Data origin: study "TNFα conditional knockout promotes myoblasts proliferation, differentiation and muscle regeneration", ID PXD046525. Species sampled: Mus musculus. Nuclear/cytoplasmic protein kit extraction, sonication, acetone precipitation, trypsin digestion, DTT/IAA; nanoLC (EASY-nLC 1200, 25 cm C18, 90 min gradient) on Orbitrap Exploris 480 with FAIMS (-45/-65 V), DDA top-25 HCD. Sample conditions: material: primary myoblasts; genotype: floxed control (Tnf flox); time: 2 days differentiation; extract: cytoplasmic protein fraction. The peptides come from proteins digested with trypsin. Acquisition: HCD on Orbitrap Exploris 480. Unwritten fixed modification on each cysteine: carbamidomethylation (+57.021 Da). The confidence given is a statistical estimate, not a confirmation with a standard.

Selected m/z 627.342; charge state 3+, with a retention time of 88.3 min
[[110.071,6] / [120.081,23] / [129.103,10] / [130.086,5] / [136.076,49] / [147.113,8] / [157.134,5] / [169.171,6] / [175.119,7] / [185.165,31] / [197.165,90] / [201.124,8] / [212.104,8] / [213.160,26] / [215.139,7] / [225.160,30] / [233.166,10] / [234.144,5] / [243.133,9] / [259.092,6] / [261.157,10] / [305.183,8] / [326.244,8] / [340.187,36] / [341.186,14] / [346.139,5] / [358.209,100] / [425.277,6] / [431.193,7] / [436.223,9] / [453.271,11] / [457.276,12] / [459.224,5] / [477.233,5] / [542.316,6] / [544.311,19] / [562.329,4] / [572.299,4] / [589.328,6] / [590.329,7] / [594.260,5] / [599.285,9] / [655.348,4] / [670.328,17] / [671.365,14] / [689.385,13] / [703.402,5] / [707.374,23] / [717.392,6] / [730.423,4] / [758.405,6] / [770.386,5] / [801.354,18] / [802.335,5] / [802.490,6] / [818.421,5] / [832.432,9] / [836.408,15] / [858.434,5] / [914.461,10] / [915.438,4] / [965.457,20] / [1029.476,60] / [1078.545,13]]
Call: IVLFDTLLEEYSVPNK
P(correct): 99%
Not ruled out: none found
Modifications: none
Chemical formula: C88H138N18O27
Calculated mass: 1878.9979 Da
Matched intensity: 47%
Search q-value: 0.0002
Protein match: CAAX prenyl protease 1 homolog (Zmpste24, Q80W54)
Location: 277-292
Observed mass: 1879.004 Da
Residues whose order the peaks leave open: I1-V2, F4-T6
Annotated peaks: imm(F) = 120.08; y1-H2O = 129.10; y1-NH3 = 130.09; imm(Y) = 136.08; y1 = 147.11; a2 = 185.17; internal PN = 212.10; b2 = 213.16; internal TL = 215.14; internal LE = 243.13; internal EE = 259.09; y2 = 261.16; b3 = 326.24; y3-NH3 = 341.19; y3 = 358.21; y4 = 457.28; internal LFDT = 477.23; y5 = 544.31; b6 = 689.39; y6 = 707.37; y7 = 836.41; y8 = 965.46; y9 = 1078.55